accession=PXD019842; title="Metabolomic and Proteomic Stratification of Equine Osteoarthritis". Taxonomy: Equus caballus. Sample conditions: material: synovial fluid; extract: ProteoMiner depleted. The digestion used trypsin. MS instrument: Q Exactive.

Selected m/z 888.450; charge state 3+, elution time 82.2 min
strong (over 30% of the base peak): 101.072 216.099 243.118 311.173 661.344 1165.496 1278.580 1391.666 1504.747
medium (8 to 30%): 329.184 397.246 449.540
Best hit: ISQLTMMGPTVLLIEMEDWRGDK (probable)
Modifications: none | Chemical formula: C116H191N29O36S3 | Monoisotopic mass: 2662.3169 Da | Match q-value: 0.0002 | Protein: Fibrinogen beta chain (FGB, F6PH38) | Position in protein: 333-355
What each peak is: y5 at 661.34; y9 at 1165.50; y10 at 1278.58; y11 at 1391.67; y12 at 1504.75; b3 at 329.18; b3-H2O at 311.17; SQ internal at 216.10; Imm-Q at 101.07